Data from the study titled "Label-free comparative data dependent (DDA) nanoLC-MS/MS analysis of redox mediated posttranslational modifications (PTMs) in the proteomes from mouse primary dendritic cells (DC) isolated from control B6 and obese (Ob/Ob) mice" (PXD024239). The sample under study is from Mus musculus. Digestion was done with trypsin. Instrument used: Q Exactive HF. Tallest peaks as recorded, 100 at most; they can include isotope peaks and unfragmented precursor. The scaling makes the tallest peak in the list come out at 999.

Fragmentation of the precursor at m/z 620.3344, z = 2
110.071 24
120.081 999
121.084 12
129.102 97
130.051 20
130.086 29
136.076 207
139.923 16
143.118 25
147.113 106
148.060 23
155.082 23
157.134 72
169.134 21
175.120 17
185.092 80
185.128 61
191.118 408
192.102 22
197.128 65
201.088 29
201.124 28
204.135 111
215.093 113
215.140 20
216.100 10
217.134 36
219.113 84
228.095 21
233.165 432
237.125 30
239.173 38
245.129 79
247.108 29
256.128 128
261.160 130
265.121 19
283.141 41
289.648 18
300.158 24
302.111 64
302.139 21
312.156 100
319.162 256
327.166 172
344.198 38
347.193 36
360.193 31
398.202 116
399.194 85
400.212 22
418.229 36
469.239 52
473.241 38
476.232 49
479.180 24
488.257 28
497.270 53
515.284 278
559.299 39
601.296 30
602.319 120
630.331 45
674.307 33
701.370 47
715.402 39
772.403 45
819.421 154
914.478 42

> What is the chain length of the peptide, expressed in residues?
Peptide length = 11 residues.

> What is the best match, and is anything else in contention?
IFYTLSPVDGK
Assignment confidence: very high

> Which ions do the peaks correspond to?
Imm-F (120.081), a2 (233.165), y5 (515.284), y3 (319.162), Imm-Y (136.076), b2 (261.160), y6 (602.319), y2 (204.135), y1 (147.113), internal-PVD (312.156), y1-H2O (129.102), internal-SP (185.092), internal-PV (197.128), y5-H2O (497.270), y7 (715.402), y4 (418.229), internal-YT-CO (237.125), internal-YT-H2O (247.108), y1-NH3 (130.086), internal-LS (201.124), internal-PV-CO (169.134), internal-TL (215.140), internal-YT (265.121), Imm-F 13C (121.084)

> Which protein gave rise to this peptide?
EH domain-containing protein 3 (Ehd3, Q9QXY6), residues 451 to 461.

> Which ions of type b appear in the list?
b2.

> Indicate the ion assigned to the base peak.
That's Imm-F at m/z 120.081, in other words the immonium ion of phenylalanine.

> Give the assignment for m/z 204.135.
The annotation at m/z 204.135 is y2, which stands for the last 2 residues (GK), charge 1+.